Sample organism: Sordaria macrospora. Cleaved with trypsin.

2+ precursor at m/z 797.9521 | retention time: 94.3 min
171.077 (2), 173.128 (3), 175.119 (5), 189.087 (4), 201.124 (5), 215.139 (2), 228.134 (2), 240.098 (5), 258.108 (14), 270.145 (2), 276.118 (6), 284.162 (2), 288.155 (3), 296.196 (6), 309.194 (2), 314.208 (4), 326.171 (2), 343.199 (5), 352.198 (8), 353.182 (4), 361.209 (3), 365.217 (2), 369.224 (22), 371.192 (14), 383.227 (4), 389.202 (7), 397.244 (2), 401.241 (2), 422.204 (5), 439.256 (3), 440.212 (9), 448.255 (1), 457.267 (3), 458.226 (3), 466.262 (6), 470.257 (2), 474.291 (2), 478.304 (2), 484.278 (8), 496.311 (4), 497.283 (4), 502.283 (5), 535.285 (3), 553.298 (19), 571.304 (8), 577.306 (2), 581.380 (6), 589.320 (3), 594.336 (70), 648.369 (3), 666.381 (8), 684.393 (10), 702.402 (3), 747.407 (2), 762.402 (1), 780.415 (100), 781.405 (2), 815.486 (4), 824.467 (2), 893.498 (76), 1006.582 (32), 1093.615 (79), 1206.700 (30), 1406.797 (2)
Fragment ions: 175.119 [y1] | 369.224 [y3] | 497.283 [y4] | 594.336 [y5] | 780.415 [y6] | 893.498 [y7] | 1006.582 [y8] | 1093.615 [y9] | 1206.700 [y10] | 189.087 [b2] | 276.118 [b3] | 389.202 [b4] | 502.283 [b5] | 589.320 [b6] | 702.402 [b7] | 815.486 [b8] | 352.198 [y3-NH3] | 577.306 [y5-NH3] | 171.077 [b2-H2O] | 258.108 [b3-H2O] | 371.192 [b4-H2O] | 484.278 [b5-H2O] | 571.304 [b6-H2O] | 684.393 [b7-H2O] | 361.209 [a4] | 474.291 [a5] | 173.128 [internal-SL-CO] | 201.124 [internal-SL] | 270.145 [internal-SSL-H2O] | 288.155 [internal-SSL] | 296.196 [internal-SLL-H2O] | 314.208 [internal-SLL] | 401.241 [internal-SSLL]
Hits:
1. TSSLLSLIWPQPPR: very strong
Theoretical neutral mass: 1593.8879 Da; Matched intensity: 82%; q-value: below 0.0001; Source protein: Uncharacterized protein (SMACR_05136, A0A8S8ZPV3); Protein's organism: Sordaria macrospora